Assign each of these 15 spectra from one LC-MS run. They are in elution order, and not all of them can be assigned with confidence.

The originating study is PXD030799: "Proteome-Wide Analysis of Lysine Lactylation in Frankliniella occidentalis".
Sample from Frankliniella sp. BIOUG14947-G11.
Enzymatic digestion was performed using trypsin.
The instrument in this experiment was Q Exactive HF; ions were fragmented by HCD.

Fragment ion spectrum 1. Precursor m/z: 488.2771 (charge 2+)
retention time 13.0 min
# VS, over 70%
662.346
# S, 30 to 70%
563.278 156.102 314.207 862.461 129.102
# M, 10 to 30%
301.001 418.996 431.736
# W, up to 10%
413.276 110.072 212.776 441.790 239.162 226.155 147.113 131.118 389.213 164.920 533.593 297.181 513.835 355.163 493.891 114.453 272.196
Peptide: IK[+72.0211]VSSNQK, 0.75; other, 0.25
Neutral mass: 974.540 Da
Matched peaks: [(662.35, "y6"), (563.28, "y5"), (314.21, "b2"), (862.46, "y7"), (129.10, "y1-H2O"), (431.74, "y7²⁺"), (413.28, "b3"), (147.11, "y1"), (389.21, "y3"), (297.18, "b2-NH3")]

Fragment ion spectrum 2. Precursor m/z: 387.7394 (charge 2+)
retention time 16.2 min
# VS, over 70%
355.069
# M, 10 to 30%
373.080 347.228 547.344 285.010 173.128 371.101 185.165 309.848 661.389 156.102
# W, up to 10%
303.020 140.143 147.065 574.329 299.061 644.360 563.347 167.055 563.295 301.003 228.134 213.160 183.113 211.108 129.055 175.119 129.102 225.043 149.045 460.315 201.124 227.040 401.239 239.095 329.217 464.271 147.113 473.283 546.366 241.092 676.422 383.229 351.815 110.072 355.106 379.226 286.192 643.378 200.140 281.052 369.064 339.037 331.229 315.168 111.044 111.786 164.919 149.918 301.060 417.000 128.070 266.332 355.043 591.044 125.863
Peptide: VAGSLK[+72.0211]K, 0.35; other, 0.65
Neutral mass: 773.464 Da
Matched peaks: [(347.23, "y2"), (547.34, "y4"), (228.13, "b3"), (129.10, "y1-H2O"), (460.32, "y3"), (329.22, "y2-H2O"), (147.11, "y1"), (379.23, "p-NH3²⁺"), (200.14, "a3"), (315.17, "b4")]

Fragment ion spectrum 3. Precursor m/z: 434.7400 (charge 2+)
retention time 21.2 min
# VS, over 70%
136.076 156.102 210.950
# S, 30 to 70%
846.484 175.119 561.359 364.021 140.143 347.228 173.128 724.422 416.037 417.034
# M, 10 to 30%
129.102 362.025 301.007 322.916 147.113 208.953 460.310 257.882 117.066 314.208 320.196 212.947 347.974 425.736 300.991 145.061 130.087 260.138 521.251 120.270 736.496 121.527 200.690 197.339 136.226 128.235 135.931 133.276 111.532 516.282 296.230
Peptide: GSYTLK[+72.0211]K, 0.90
Chemical formula: C39H65N9O13; Backbone bonds with an ion: 5 of 6; Neutral mass: 867.465 Da
Matched peaks: [(136.08, "immonium Y"), (561.36, "y4"), (347.23, "y2"), (724.42, "y5"), (129.10, "y1-H2O"), (147.11, "y1"), (460.31, "y3"), (117.07, "a2"), (425.74, "p-H2O²⁺"), (145.06, "b2"), (130.09, "y1-NH3")]

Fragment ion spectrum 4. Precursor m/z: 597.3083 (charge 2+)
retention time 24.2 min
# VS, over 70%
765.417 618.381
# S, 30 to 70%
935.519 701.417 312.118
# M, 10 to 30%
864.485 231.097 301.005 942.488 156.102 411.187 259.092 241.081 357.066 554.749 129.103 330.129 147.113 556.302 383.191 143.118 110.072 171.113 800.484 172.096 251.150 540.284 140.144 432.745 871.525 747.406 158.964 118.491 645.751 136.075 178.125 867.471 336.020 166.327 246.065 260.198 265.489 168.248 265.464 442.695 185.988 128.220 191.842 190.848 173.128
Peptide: EEAVM[+15.9949]GTK[+72.0211]LK, 0.90
Chemical formula: C50H88N12O19S; Backbone bonds with an ion: 6 of 9; Neutral mass: 1192.602 Da
Matched peaks: [(765.42, "y6"), (618.38, "y5"), (935.52, "y8"), (701.42, "y6-CH4SO"), (312.12, "b3-H2O"), (864.49, "y7"), (231.10, "a2"), (411.19, "b4-H2O"), (259.09, "b2"), (241.08, "b2-H2O"), (129.10, "y1-H2O"), (330.13, "b3"), (147.11, "y1"), (143.12, "AV-CO internal"), (171.11, "AV internal"), (800.48, "y7-CH4SO"), (432.75, "y7²⁺"), (871.53, "y8-CH4SO"), (747.41, "y6-H2O"), (260.20, "y2")]

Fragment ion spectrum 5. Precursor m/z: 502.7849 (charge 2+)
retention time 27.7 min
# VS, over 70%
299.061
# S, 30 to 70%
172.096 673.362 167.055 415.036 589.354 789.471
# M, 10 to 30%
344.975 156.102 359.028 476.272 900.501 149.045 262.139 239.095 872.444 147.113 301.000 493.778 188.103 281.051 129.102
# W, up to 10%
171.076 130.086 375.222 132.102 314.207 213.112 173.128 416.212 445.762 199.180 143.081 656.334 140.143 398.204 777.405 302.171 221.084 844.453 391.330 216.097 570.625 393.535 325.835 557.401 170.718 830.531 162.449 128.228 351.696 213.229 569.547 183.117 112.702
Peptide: NTK[+72.0211]ITLDK, 0.90
Chemical formula: C43H77N11O16; Backbone bonds with an ion: 7 of 7; Neutral mass: 1003.555 Da
Matched peaks: [(589.35, "y5"), (789.47, "y6"), (476.27, "y4"), (262.14, "y2"), (147.11, "y1"), (493.78, "p-H2O²⁺"), (188.10, "a2"), (129.10, "y1-H2O"), (130.09, "y1-NH3"), (375.22, "y3"), (416.21, "b3"), (445.76, "y7²⁺"), (398.20, "b3-H2O"), (216.10, "b2")]

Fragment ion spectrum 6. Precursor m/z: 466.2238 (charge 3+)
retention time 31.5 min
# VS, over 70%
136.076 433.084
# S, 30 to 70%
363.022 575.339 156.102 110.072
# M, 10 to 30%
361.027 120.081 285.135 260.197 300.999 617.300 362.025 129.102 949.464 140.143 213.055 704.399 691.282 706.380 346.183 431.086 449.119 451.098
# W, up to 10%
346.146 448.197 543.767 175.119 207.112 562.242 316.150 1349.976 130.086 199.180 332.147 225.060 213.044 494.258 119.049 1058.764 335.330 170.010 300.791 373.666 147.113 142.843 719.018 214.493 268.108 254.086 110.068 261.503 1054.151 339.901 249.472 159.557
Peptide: YFHNEMDK[+72.0211]LK, 0.90
Chemical formula: C63H93N15O19S; Backbone bonds with an ion: 8 of 9; Neutral mass: 1395.650 Da
Matched peaks: [(136.08, "immonium Y"), (575.34, "y4"), (110.07, "immonium H"), (120.08, "immonium F"), (260.20, "y2"), (617.30, "y9²⁺"), (129.10, "y1-H2O"), (949.46, "y7"), (691.28, "b5"), (706.38, "y5"), (346.15, "b5²⁺"), (448.20, "b3"), (543.77, "y8²⁺"), (562.24, "b4"), (130.09, "y1-NH3"), (147.11, "y1")]

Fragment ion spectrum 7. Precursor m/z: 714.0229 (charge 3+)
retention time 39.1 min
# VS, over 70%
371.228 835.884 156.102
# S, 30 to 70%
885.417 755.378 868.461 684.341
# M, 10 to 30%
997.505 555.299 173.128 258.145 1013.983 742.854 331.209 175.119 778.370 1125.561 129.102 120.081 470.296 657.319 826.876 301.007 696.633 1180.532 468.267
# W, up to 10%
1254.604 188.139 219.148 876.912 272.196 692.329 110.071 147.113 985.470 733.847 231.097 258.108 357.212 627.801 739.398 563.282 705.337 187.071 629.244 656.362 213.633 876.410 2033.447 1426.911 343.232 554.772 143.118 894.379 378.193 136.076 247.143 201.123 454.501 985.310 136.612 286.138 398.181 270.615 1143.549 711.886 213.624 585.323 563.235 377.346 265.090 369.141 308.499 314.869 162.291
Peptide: LGK[+72.0211]VDATEEQELAESHGVR, 0.90
Chemical formula: C89H146N26O35; Backbone bonds with an ion: 17 of 18; Neutral mass: 2139.047 Da
Matched peaks: [(371.23, "b3"), (835.88, "y15²⁺"), (885.42, "y16²⁺"), (755.38, "y7"), (868.46, "y8"), (684.34, "y6"), (997.51, "y9"), (555.30, "y5"), (258.15, "GK[+72.0211] internal"), (1013.98, "y18²⁺"), (742.85, "y13²⁺"), (331.21, "y3"), (175.12, "y1"), (778.37, "y14²⁺"), (1125.56, "y10"), (470.30, "b4"), (657.32, "y17³⁺"), (826.88, "y15-H2O²⁺"), (468.27, "y4"), (1254.60, "y11"), (876.91, "y16-NH3²⁺"), (692.33, "y12²⁺"), (110.07, "immonium H"), (985.47, "y17²⁺"), (733.85, "y13-H2O²⁺"), (231.10, "TE internal"), (258.11, "EQ internal"), (357.21, "GK[+72.0211]V internal"), (627.80, "y11²⁺"), (739.40, "b7-H2O"), (563.28, "y10²⁺"), (187.07, "DA internal"), (656.36, "b6"), (876.41, "y16-H2O²⁺"), (343.23, "a3"), (554.77, "y10-NH3²⁺"), (143.12, "a2"), (378.19, "y7²⁺"), (286.14, "VDA internal"), (1143.55, "b10"), (585.32, "b5")]

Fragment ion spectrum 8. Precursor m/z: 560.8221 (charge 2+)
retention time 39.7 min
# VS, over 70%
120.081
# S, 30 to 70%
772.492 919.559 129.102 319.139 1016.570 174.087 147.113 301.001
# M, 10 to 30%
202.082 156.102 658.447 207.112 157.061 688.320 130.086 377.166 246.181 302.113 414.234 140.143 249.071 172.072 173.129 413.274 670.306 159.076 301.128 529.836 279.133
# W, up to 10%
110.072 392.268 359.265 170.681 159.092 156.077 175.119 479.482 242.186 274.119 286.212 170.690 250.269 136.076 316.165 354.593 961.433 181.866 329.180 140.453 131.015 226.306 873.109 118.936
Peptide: NSFNVK[+72.0211]IVK, 0.90
Chemical formula: C51H85N13O15; Backbone bonds with an ion: 6 of 8; Neutral mass: 1119.630 Da
Matched peaks: [(120.08, "immonium F"), (772.49, "y6"), (919.56, "y7"), (129.10, "y1-H2O"), (174.09, "a2"), (147.11, "y1"), (202.08, "b2"), (658.45, "y5"), (130.09, "y1-NH3"), (246.18, "y2"), (414.23, "NVK[+72.0211] internal"), (413.27, "VK[+72.0211]I internal"), (359.27, "y3")]

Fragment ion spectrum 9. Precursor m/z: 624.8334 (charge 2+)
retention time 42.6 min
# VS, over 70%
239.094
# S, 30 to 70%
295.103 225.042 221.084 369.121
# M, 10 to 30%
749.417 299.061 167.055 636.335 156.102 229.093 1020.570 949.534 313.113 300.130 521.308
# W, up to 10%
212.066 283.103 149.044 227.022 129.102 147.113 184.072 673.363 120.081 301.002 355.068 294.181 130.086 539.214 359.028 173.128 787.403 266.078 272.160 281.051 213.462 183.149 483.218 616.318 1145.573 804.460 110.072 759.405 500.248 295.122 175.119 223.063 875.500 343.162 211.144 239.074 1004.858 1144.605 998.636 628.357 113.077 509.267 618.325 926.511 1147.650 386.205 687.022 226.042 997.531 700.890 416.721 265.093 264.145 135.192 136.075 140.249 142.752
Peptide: NNAK[+72.0211]IDGGLFK, 0.90
Chemical formula: C55H89N15O18; Backbone bonds with an ion: 7 of 10; Neutral mass: 1247.652 Da
Matched peaks: [(749.42, "y7"), (636.34, "y6"), (229.09, "b2"), (1020.57, "y9"), (949.53, "y8"), (300.13, "b3"), (521.31, "y5"), (212.07, "b2-NH3"), (283.10, "b3-NH3"), (129.10, "y1-H2O"), (147.11, "y1"), (120.08, "immonium F"), (294.18, "y2"), (130.09, "y1-NH3"), (483.22, "b4-NH3"), (616.32, "p-NH3²⁺"), (500.25, "b4"), (343.16, "IDGG internal"), (618.33, "y6-H2O"), (386.21, "NAK[+72.0211] internal")]

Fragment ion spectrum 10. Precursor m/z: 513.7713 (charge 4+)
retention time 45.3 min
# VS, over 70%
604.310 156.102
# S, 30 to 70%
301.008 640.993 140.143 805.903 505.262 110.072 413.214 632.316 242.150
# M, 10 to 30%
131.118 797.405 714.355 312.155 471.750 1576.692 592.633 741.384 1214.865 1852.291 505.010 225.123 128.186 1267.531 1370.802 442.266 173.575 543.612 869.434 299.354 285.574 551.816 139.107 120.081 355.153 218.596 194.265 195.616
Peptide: LQK[+72.0211]EVDRLEDELVHEK, 0.40; other, 0.60
Neutral mass: 2051.056 Da
Matched peaks: [(604.31, "y14³⁺"), (805.90, "y13²⁺"), (110.07, "immonium H"), (413.21, "y3"), (242.15, "b2"), (714.36, "b11²⁺"), (741.38, "y12²⁺"), (225.12, "b2-NH3"), (442.27, "b3"), (869.43, "y7")]

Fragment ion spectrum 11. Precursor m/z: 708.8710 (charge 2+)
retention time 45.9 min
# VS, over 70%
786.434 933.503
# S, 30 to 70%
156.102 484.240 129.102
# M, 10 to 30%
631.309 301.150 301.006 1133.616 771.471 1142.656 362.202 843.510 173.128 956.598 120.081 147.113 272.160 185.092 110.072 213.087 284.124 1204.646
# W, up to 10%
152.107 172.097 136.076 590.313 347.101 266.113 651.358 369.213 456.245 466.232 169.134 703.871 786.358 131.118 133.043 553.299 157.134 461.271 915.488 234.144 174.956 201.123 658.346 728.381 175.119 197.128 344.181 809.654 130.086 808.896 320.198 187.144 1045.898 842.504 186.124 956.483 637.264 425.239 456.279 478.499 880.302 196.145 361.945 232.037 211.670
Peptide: DPAK[+72.0211]FPVEVQSK, 0.90
Chemical formula: C64H101N15O21; Backbone bonds with an ion: 10 of 11; Neutral mass: 1415.727 Da
Matched peaks: [(786.43, "y7"), (933.50, "y8"), (484.24, "b4"), (129.10, "y1-H2O"), (631.31, "b5"), (1133.62, "y9"), (362.20, "y3"), (120.08, "immonium F"), (147.11, "y1"), (272.16, "AK[+72.0211] internal"), (185.09, "a2"), (213.09, "b2"), (284.12, "b3"), (1204.65, "y10"), (590.31, "y5"), (266.11, "b3-H2O"), (651.36, "y11²⁺"), (369.21, "PAK[+72.0211] internal"), (456.25, "a4"), (466.23, "b4-H2O"), (169.13, "PV-CO internal"), (553.30, "PVEVQ internal"), (461.27, "y4"), (915.49, "y8-H2O"), (234.14, "y2"), (197.13, "PV internal"), (130.09, "y1-NH3"), (425.24, "PVEV internal")]

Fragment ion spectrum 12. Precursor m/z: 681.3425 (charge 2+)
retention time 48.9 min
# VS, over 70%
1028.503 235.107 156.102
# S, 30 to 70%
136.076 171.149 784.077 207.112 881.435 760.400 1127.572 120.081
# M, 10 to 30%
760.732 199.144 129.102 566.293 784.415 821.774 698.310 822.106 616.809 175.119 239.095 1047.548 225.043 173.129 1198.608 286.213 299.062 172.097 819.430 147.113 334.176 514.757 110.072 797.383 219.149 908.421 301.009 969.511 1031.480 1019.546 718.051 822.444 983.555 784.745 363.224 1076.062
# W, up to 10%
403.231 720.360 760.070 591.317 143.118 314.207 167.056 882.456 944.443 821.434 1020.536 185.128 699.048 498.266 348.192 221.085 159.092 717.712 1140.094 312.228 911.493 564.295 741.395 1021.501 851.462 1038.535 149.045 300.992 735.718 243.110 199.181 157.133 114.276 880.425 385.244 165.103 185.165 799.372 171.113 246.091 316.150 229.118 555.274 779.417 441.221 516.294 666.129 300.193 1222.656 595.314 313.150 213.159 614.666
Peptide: YAVFK[+72.0211]DYVER, 0.85; other, 0.15
Chemical formula: C64H92N14O19; Backbone bonds with an ion: 7 of 9; Neutral mass: 1360.670 Da
Matched peaks: [(1028.50, "y7"), (235.11, "b2"), (136.08, "immonium Y"), (207.11, "a2"), (881.44, "y6"), (1127.57, "y8"), (120.08, "immonium F"), (566.29, "y4"), (175.12, "y1"), (1198.61, "y9"), (334.18, "b3"), (514.76, "y7²⁺"), (403.23, "y3"), (564.30, "y8²⁺"), (441.22, "y6²⁺")]

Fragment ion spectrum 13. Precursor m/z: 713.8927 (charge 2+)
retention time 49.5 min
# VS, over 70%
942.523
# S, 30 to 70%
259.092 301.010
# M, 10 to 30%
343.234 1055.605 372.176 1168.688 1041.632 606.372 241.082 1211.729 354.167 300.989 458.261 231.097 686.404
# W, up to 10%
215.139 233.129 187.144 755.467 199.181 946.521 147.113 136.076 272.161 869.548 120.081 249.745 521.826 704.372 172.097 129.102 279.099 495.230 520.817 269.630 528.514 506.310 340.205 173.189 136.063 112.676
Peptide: EELIGNK[+72.0211]LDPVK, 0.90
Chemical formula: C63H107N15O22; Backbone bonds with an ion: 6 of 11; Neutral mass: 1425.771 Da
Matched peaks: [(942.52, "y8"), (259.09, "b2"), (343.23, "y3"), (1055.61, "y9"), (372.18, "b3"), (1168.69, "y10"), (241.08, "b2-H2O"), (354.17, "b3-H2O"), (458.26, "y4"), (231.10, "a2"), (147.11, "y1"), (129.10, "y1-H2O")]

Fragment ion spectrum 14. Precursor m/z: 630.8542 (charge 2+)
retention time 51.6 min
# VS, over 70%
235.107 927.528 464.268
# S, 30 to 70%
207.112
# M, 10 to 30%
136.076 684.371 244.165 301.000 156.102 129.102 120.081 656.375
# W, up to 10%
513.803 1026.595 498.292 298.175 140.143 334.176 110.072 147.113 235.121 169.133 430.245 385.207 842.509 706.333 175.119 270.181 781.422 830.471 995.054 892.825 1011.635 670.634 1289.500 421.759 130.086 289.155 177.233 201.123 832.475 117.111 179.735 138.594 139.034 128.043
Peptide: AYVPK[+72.0211]SLWPK, 0.90
Chemical formula: C62H93N13O15; Backbone bonds with an ion: 6 of 9; Neutral mass: 1259.694 Da
Matched peaks: [(235.11, "b2"), (927.53, "y7"), (464.27, "y7²⁺"), (207.11, "a2"), (136.08, "immonium Y"), (684.37, "PK[+72.0211]SLW internal"), (244.17, "y2"), (129.10, "y1-H2O"), (513.80, "y8²⁺"), (1026.60, "y8"), (498.29, "PK[+72.0211]SL internal"), (298.18, "PK[+72.0211] internal"), (334.18, "b3"), (147.11, "y1"), (430.25, "y3"), (385.21, "PK[+72.0211]S internal"), (270.18, "PK[+72.0211]-CO internal"), (781.42, "PK[+72.0211]SLWP internal"), (830.47, "y6"), (130.09, "y1-NH3"), (201.12, "SL internal")]

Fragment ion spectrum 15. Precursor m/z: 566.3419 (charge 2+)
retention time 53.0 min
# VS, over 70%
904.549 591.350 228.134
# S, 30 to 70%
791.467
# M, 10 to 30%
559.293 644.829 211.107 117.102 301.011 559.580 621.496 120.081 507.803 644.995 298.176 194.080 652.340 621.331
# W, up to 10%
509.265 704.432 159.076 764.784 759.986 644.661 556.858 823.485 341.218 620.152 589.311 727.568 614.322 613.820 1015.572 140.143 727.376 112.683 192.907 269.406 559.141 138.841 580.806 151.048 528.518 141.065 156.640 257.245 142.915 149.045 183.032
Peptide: VQLSLPK[+72.0211]FK, 0.50; VQLSLPKFK[+72.0211], 0.40
The peaks do not settle the modification site.
Neutral mass: 1130.669 Da
Matched peaks for the leading candidate: [(904.55, "y7"), (591.35, "y4"), (228.13, "b2"), (791.47, "y6"), (211.11, "b2-NH3"), (120.08, "immonium F"), (507.80, "y8-H2O²⁺"), (298.18, "PK[+72.0211] internal"), (704.43, "y5"), (341.22, "b3"), (1015.57, "y8-NH3")]